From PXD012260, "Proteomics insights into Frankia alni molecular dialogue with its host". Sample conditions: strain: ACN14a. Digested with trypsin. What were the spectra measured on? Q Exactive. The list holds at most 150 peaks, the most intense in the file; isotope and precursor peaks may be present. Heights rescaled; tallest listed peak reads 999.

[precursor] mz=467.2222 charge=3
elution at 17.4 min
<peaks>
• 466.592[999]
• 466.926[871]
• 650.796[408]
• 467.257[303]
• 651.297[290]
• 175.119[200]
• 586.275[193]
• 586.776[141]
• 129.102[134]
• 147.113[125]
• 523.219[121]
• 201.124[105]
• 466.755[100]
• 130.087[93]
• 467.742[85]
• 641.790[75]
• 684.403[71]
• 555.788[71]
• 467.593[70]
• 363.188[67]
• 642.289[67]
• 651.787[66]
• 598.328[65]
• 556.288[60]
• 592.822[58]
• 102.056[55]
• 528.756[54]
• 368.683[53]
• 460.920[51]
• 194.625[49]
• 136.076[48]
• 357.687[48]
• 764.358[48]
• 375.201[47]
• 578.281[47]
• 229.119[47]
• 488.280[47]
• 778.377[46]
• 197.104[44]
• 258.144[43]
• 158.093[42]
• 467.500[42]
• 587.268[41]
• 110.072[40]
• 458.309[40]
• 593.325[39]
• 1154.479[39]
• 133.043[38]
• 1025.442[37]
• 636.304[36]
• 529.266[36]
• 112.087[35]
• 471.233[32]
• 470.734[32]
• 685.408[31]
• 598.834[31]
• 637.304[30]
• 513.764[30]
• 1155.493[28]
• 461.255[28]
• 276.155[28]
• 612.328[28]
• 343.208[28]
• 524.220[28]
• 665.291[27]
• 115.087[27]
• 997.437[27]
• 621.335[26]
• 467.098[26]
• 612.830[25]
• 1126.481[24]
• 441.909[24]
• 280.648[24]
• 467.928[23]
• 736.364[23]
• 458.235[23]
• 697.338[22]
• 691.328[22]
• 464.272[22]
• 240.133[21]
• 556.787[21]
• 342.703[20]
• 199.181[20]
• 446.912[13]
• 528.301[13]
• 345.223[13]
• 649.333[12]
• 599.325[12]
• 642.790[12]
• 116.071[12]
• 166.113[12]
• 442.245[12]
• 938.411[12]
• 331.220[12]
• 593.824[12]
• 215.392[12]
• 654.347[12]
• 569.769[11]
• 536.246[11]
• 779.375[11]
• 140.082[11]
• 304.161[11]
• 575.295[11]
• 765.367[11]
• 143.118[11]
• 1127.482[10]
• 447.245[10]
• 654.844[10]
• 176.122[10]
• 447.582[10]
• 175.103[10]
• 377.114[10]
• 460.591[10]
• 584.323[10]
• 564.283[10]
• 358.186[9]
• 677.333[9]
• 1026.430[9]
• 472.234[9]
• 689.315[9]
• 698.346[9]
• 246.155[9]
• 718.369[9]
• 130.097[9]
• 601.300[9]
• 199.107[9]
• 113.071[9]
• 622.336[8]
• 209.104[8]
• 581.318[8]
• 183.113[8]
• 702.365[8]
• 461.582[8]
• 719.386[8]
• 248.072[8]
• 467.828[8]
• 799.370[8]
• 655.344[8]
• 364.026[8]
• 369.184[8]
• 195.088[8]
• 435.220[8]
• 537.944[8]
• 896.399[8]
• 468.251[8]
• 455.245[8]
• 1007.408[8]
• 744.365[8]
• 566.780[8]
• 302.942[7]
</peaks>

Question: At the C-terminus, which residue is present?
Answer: Lysine, written K.

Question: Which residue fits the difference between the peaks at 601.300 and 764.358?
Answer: The residue mass of tyrosine (Y) is 163.063, which matches the gap of 163.058.

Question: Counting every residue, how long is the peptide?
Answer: 11 residues long.

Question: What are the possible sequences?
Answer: VEDRTYIC(cam)SEK
Certainty: 0.99

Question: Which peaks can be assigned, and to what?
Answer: [(147.113, "y1"), (276.155, "y2"), (363.188, "y3"), (523.219, "y4"), (636.304, "y5"), (799.370, "y6"), (528.756, "y8^2"), (586.275, "y9^2"), (650.796, "y10^2"), (229.119, "b2"), (601.300, "b5"), (764.358, "b6"), (129.102, "y1-H2O"), (130.087, "y1-NH3"), (258.144, "y2-H2O"), (641.790, "y10-H2O^2"), (201.124, "a2"), (736.364, "a6"), (377.114, "internal C(cam)SE"), (524.220, "internal YIC(cam)S"), (536.246, "internal DRTY"), (102.056, "imm. E"), (112.087, "imm. R-NH3"), (133.043, "imm. C(cam)"), (136.076, "imm. Y"), (586.776, "y9^2+i"), (637.304, "y5+i"), (642.289, "y10-H2O^2+i"), (642.790, "y10-H2O^2+2i"), (651.297, "y10^2+i"), (765.367, "b6+i")]
Likely also present: GREQSRPELGIR/3 at m/z 466.59, with y1 175.119, y3 345.223, y4 458.309, b4 471.233, y6 684.403